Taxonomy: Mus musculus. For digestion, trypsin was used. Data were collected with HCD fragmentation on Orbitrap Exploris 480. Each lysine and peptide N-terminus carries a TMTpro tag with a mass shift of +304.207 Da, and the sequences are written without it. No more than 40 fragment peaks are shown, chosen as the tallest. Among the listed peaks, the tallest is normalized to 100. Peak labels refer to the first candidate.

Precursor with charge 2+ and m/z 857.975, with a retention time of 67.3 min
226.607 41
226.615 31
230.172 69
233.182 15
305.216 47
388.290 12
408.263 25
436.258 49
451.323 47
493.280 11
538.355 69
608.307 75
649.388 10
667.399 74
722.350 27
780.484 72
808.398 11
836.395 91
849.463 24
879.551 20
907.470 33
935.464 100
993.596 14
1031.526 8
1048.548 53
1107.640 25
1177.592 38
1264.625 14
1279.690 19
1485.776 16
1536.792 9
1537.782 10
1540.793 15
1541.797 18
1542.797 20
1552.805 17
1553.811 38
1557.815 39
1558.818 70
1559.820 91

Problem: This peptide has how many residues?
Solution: The peptide is 10 residues long.

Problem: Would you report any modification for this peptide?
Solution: Modifications to report: none.

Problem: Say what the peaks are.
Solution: y1 (451.323), y2 (538.355), y3 (667.399), y4 (780.484), y5 (879.551), y6 (993.596), y7 (1107.640), y9 (1279.690), b1 (436.258), b2 (493.280), b3 (608.307), b4 (722.350), b5 (836.395), b6 (935.464), b7 (1048.548), b8 (1177.592), b9 (1264.625), y3-H2O (649.388), b7-NH3 (1031.526), a1 (408.263), a5 (808.398), a6 (907.470), prec-NH3++ (849.463), tag ion (305.216)

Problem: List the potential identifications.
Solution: MGDNNVIESK
Est. probability: 99%